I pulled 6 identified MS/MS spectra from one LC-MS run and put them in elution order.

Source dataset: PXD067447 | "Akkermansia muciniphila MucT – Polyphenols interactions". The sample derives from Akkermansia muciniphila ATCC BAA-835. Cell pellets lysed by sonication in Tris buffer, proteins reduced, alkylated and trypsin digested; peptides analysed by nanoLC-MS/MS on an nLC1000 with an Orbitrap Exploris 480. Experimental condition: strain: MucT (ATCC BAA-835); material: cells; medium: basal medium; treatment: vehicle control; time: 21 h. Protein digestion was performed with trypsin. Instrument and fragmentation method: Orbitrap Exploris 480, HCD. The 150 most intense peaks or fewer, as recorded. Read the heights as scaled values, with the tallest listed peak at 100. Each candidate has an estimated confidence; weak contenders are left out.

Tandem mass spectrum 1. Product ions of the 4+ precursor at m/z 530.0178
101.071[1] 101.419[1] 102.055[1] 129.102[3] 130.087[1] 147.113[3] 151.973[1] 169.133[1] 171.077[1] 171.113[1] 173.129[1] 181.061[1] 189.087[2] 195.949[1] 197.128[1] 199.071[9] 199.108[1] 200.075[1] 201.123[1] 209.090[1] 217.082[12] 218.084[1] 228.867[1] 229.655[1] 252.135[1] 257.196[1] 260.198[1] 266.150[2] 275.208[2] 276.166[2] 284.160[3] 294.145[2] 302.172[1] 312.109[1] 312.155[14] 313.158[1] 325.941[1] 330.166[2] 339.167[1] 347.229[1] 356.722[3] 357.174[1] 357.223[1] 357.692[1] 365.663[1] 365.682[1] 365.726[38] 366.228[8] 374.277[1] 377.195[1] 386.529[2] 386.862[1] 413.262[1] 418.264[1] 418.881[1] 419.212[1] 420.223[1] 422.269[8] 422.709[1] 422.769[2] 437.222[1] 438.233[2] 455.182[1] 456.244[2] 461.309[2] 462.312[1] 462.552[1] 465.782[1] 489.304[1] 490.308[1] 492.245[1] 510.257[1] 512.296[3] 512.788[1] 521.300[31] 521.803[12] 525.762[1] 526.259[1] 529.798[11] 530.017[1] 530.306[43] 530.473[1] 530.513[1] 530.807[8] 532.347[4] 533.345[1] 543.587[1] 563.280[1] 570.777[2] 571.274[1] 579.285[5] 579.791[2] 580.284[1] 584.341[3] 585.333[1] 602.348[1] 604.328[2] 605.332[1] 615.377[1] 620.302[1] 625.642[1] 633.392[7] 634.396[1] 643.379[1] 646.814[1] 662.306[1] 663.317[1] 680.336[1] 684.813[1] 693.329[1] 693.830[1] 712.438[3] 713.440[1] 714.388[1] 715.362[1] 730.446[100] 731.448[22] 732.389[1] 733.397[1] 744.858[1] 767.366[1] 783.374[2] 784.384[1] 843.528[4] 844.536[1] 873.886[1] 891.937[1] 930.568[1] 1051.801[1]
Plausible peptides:
* NKKGGGSEDRQPMQDAASLK	0.90
Peak labels: 101.071: immonium Q, 102.055: immonium E, 129.102: y1-H2O, 130.087: y1-NH3, 147.113: y1, 201.123: y4-NH3^2+, 260.198: y2, 347.229: y3, 357.692: y7-H2O^2+, 386.529: b11^3+, 386.862: b11^3+ 13C, 418.264: y4, 418.881: b12^3+, 419.212: b12^3+ 13C, 462.552: b13^3+, 489.304: y5, 490.308: y5 13C, 525.762: p-NH3^4+, 530.017: p^4+, 543.587: b15^3+, 570.777: b11-NH3^2+, 571.274: b11-NH3^2+ 13C, 579.285: b11^2+, 579.791: b11^2+ 13C, 604.328: y6, 605.332: y6 13C, 625.642: y18^3+, 680.336: y12^2+, 684.813: b13-NH3^2+, 693.329: b13^2+, 693.830: b13^2+ 13C, 714.388: y7-H2O, 715.362: y7-NH3, 732.389: y7, 733.397: y7 13C, 744.858: y13^2+
Looks chimeric with: ESIPTASVKK (2+), giving 217.082: b2, 275.208: y2, 330.166: b3, 374.277: y3, 461.309: y4, 532.347: y5, 633.392: y6, 730.446: y7, 843.528: y8, 930.568: y9

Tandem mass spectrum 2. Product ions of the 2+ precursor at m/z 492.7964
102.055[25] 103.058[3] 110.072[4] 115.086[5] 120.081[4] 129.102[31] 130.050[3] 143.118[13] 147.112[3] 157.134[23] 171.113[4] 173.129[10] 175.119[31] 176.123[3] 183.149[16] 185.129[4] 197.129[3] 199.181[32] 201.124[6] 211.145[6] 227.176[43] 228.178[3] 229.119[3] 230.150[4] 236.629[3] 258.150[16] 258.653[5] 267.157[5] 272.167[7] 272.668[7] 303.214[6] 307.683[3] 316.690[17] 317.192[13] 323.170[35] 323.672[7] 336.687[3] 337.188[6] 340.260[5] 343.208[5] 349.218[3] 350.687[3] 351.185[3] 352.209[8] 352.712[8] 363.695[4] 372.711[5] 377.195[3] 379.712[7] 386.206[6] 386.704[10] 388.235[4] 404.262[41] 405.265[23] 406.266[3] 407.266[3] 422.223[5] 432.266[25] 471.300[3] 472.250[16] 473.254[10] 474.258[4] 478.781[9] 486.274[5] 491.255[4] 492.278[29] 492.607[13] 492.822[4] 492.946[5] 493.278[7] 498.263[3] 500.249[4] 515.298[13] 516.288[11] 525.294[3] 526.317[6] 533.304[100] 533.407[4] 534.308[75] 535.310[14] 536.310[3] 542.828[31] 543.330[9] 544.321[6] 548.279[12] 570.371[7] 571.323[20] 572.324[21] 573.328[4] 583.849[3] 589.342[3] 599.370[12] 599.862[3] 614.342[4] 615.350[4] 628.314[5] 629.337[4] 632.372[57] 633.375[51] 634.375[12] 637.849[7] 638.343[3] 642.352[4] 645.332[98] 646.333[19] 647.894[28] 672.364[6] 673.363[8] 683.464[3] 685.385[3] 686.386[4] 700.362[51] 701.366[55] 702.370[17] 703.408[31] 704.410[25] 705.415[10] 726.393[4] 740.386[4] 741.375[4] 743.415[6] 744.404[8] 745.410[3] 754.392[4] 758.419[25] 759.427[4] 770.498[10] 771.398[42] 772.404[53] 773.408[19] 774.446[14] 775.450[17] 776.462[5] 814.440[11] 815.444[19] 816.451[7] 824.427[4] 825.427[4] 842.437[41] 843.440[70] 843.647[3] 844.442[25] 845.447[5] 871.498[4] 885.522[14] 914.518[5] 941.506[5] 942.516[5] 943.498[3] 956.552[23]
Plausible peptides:
* ILLPGSQTR	0.95
Peak labels: 175.119: y1, 176.123: y1 13C, 199.181: a2, 227.176: b2, 228.178: b2 13C, 323.170: y6^2+, 323.672: y6^2+ 13C, 340.260: b3, 379.712: y7^2+, 548.279: y5, 645.332: y6, 646.333: y6 13C, 758.419: y7, 759.427: y7 13C, 871.498: y8
Looks chimeric with: SIRDVEAAVETKR (3+), giving 201.124: b2, 303.214: y2, 404.262: y3, 472.250: b4, 533.304: y4, 571.323: b5, 632.372: y5, 700.362: b6, 703.408: y6, 771.398: b7, 774.446: y7, 842.437: b8, 941.506: b9

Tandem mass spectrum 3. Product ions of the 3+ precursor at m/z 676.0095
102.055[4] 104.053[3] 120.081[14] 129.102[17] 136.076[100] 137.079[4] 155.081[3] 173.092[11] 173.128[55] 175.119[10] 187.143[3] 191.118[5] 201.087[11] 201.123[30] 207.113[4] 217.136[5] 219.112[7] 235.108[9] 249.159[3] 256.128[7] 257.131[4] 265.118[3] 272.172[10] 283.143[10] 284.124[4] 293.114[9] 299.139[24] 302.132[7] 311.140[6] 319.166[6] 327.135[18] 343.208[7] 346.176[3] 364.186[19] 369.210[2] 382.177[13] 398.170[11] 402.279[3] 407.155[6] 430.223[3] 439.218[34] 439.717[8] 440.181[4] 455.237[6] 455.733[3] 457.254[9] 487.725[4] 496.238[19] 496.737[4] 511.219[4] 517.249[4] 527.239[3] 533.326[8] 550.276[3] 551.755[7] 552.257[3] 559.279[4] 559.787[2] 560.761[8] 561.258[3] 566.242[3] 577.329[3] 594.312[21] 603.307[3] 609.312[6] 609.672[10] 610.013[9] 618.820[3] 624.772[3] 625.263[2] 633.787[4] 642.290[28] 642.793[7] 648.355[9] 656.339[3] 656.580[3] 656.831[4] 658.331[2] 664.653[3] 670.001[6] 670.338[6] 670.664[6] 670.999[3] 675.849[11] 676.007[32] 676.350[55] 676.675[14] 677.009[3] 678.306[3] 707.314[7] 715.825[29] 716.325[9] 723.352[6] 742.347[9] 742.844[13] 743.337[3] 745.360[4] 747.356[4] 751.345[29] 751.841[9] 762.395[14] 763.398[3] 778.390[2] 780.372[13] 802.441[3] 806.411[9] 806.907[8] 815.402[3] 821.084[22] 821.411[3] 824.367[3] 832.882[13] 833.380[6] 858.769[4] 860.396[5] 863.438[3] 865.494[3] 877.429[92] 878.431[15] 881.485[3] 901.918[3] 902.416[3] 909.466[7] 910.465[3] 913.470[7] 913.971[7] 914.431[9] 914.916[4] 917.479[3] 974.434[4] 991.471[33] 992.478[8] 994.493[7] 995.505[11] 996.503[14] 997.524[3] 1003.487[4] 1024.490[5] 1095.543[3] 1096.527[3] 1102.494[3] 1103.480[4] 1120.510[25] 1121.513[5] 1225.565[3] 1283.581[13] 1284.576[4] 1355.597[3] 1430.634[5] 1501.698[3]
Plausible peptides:
* AETIKKMEADFNDMVKR	0.90
Peak labels: 102.055: immonium E, 104.053: immonium M, 120.081: immonium F, 173.092: a2, 175.119: y1, 201.087: b2, 284.124: b3-H2O, 302.132: b3, 402.279: y3, 455.237: y7^2+, 457.254: b8-H2O^2+, 533.326: y4, 550.276: b10-H2O^2+, 559.279: b10^2+, 609.312: y15^3+, 648.355: y5, 670.001: p-H2O^3+, 670.338: p-H2O^3+ 13C, 676.007: p^3+, 678.306: y11^2+, 742.347: y12^2+, 742.844: y12^2+ 13C, 745.360: y6-NH3, 747.356: b13^2+, 762.395: y6, 763.398: y6 13C, 802.441: b7, 806.411: y13^2+, 806.907: y13^2+ 13C, 909.466: y7, 910.465: y7 13C, 913.470: y15^2+, 913.971: y15^2+ 13C, 1024.490: y8, 1095.543: y9, 1355.597: y11
Looks chimeric with: SLYYAFYENPGEHNAPR (3+), giving 201.123: b2, 272.172: y2, 343.208: y3, 364.186: b3, 594.312: y5, 723.352: y6, 780.372: y7, 877.429: y8, 991.471: y9, 1120.510: y10, 1283.581: y11

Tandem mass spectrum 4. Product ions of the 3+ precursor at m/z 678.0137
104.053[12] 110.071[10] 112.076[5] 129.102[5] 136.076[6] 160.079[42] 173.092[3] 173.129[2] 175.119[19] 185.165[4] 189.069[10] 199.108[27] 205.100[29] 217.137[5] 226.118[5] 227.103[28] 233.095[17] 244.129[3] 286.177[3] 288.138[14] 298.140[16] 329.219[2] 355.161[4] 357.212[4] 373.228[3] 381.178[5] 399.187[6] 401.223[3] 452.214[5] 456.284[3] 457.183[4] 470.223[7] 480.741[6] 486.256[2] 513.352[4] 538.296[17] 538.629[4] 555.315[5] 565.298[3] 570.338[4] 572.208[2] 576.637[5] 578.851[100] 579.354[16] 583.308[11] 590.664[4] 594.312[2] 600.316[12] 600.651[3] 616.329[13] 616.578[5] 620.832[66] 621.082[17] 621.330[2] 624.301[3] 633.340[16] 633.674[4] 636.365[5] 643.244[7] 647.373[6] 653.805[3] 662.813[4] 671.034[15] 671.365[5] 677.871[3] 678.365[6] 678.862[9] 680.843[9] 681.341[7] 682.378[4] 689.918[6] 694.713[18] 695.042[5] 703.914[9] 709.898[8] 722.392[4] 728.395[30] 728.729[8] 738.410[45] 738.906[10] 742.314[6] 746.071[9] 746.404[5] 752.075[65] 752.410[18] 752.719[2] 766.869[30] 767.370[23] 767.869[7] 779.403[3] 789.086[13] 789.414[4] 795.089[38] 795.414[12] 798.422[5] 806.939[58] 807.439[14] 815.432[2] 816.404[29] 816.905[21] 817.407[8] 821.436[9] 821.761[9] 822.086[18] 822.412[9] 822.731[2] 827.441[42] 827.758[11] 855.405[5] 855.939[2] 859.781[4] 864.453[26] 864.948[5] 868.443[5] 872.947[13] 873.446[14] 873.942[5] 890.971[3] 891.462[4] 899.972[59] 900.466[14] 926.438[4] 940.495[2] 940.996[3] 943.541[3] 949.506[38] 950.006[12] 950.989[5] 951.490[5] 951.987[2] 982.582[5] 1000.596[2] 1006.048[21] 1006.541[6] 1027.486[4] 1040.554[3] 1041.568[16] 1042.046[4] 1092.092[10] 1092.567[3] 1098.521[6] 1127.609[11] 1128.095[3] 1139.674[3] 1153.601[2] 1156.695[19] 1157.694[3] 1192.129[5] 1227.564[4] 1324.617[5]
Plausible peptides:
* MGVIVGDLATDNDAERLSR	0.90
Peak labels: 104.053: immonium M, 175.119: y1, 189.069: b2, 288.138: b3, 373.228: a4, 401.223: b4, 480.741: y8^2+, 624.301: y11^2+, 680.843: y12^2+, 681.341: y12^2+ 13C, 766.869: y14^2+, 767.370: y14^2+ 13C, 767.869: y14^2+ 13C2, 816.404: y15^2+, 816.905: y15^2+ 13C, 817.407: y15^2+ 13C2, 872.947: y16^2+, 873.446: y16^2+ 13C, 873.942: y16^2+ 13C2, 950.989: y18^2+, 951.490: y18^2+ 13C, 951.987: y18^2+ 13C2

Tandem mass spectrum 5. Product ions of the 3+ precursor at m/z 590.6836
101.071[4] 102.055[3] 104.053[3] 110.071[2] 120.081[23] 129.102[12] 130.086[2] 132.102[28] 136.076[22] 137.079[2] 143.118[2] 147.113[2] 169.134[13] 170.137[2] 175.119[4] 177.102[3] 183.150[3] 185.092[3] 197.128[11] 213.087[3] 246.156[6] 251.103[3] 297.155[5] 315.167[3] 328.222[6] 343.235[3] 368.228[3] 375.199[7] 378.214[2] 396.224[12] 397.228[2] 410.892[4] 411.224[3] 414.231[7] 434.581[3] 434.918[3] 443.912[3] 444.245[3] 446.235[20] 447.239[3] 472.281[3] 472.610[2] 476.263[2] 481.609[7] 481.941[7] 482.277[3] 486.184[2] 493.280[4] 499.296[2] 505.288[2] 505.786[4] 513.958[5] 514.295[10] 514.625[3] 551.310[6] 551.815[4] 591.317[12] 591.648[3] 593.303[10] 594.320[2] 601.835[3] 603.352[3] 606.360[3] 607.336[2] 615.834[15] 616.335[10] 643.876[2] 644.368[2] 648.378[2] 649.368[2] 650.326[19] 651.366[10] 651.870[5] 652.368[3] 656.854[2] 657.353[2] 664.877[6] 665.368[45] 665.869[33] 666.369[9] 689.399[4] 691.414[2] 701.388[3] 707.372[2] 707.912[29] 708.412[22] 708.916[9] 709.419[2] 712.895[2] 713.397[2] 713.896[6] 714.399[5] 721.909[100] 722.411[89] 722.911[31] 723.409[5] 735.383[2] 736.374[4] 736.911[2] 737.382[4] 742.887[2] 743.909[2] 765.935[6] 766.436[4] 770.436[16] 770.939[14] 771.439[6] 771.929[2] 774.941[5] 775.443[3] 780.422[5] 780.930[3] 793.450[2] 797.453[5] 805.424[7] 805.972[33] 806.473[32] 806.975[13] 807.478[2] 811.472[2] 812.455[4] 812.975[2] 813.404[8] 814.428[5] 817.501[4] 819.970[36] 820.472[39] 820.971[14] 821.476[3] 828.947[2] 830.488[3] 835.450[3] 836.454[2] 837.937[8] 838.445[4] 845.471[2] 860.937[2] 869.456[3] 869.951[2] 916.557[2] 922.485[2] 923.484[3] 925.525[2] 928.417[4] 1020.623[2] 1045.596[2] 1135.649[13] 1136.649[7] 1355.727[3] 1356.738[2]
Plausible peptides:
* LAKVRFDRDEVIPVI	0.99
Peak labels: 102.055: immonium E, 120.081: immonium F, 132.102: y1, 328.222: y3, 551.310: b9^2+, 551.815: b9^2+ 13C, 615.834: b10^2+, 616.335: b10^2+ 13C, 656.854: b11-NH3^2+, 657.353: b11-NH3^2+ 13C, 665.368: b11^2+, 665.869: b11^2+ 13C, 666.369: b11^2+ 13C2, 713.397: b12-NH3^2+, 721.909: b12^2+, 722.411: b12^2+ 13C, 722.911: b12^2+ 13C2, 723.409: b12^2+ 13C3, 770.436: b13^2+, 770.939: b13^2+ 13C, 771.439: b13^2+ 13C2, 793.450: y13^2+, 819.970: b14^2+, 820.472: b14^2+ 13C, 820.971: b14^2+ 13C2, 821.476: b14^2+ 13C3, 830.488: b7
Looks chimeric with: EGKVPLQTLRTPIDYGFAEAR (4+), giving 175.119: y1, 246.156: y2, 315.167: b3, 375.199: y3, 414.231: b4, 446.235: y4, 593.303: y5, 650.326: y6, 928.417: y8

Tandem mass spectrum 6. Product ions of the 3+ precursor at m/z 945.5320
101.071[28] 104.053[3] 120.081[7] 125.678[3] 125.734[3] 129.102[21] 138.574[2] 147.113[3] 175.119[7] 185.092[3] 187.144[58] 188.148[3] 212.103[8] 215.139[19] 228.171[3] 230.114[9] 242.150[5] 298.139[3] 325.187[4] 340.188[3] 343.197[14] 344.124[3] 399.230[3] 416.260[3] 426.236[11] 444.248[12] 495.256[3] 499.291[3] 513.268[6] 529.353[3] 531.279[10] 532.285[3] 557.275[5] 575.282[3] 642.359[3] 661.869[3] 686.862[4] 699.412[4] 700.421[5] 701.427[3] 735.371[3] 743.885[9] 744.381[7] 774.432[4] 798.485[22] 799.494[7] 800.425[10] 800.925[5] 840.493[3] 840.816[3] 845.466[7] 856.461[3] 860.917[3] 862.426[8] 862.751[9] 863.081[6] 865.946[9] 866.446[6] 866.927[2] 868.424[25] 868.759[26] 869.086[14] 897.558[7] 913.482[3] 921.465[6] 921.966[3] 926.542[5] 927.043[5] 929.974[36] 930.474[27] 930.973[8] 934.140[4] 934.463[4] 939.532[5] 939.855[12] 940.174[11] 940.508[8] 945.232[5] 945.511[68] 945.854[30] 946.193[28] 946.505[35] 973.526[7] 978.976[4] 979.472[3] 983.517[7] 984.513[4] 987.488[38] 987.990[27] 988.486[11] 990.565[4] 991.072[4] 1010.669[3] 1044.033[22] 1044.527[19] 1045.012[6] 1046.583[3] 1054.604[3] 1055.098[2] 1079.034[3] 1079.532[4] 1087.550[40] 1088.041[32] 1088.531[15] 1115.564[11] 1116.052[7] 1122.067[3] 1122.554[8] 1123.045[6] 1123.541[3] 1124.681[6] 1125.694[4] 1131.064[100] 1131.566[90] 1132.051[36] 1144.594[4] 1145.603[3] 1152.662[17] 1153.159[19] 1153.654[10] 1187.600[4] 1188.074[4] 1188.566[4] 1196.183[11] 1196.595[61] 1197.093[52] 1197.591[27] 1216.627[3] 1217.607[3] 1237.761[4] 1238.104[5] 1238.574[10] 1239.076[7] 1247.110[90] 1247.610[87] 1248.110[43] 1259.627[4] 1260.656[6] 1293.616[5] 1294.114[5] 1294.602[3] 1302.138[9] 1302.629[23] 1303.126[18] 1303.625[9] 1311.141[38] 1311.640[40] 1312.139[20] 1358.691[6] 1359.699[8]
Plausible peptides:
* ESVKSPVQGAPLEFQLNLVPVRDALK	0.90
Peak labels: 101.071: immonium Q, 120.081: immonium F, 129.102: y1-H2O, 147.113: y1, 298.139: b3-H2O, 426.236: b4-H2O, 444.248: b4, 513.268: b5-H2O, 531.279: b5, 532.285: b5 13C, 798.485: y7, 799.494: y7 13C, 897.558: y8, 926.542: y16^2+, 927.043: y16^2+ 13C, 939.532: p-H2O^3+, 939.855: p-NH3^3+, 983.517: b10, 984.513: b10 13C, 990.565: y18^2+, 991.072: y18^2+ 13C, 1054.604: y19^2+, 1055.098: y19^2+ 13C, 1124.681: y10, 1125.694: y10 13C, 1152.662: y21^2+, 1153.159: y21^2+ 13C, 1153.654: y21^2+ 13C2, 1196.183: y22^2+, 1237.761: y11
Looks chimeric with: TLQTMSSIDQMLNRNEQANMLLQR (3+), giving 175.119: y1, 215.139: b2, 343.197: b3, 416.260: y3, 774.432: y6, 845.466: y7, 973.526: y8